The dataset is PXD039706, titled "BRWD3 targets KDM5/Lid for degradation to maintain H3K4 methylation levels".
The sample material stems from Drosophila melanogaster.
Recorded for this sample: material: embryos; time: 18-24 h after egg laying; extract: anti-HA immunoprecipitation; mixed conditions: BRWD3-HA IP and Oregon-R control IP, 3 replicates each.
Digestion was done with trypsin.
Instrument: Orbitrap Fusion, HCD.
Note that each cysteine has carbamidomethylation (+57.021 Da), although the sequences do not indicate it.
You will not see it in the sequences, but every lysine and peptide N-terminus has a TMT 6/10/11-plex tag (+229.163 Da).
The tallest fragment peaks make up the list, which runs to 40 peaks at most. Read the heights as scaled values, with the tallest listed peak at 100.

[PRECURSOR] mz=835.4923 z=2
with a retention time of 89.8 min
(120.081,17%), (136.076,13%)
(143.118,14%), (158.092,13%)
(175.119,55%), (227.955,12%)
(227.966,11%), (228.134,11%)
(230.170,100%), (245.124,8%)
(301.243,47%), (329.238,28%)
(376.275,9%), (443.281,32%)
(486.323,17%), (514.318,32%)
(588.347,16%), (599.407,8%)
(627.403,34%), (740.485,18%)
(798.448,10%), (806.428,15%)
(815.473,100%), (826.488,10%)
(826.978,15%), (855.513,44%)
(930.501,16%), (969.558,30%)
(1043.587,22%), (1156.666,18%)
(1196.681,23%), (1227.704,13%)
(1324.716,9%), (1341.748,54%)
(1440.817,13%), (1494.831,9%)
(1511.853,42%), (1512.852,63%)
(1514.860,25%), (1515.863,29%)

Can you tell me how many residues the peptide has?
A total of 14 residues.

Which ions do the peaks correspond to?
175.119 = y1 +R; 588.347 = y6; 815.473 = y8 +NI; 930.501 = y9 +D; 1043.587 = y10 +L; 1156.666 = y11 +L; 1227.704 = y12 +A; 1341.748 = y13 +N; 329.238 = b1 +V; 443.281 = b2 +N; 514.318 = b3 +A; 627.403 = b4 +L; 740.485 = b5 +L; 855.513 = b6 +D; 969.558 = b7 +N; 1196.681 = b10 +IGG; 158.092 = y1-NH3; 245.124 = y2-NH3; 798.448 = y8-NH3; 1324.716 = y13-NH3; 301.243 = a1; 486.323 = a3; 599.407 = a4; 826.488 = precursor-H2O²⁺; 826.978 = precursor-NH3²⁺; 228.134 = internal NI; 230.170 = cleaved tag

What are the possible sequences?
VNALLDNIGGIVSR
Confidence: near certain, 99%
Competing matches: none

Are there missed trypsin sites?
Zero missed sites.

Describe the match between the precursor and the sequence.
-1.5 ppm, based on a calculated m/z of 835.4936.

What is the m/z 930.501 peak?
The identity of the m/z 930.501 peak is y9: the last 9 residues (DNIGGIVSR), charge 1+.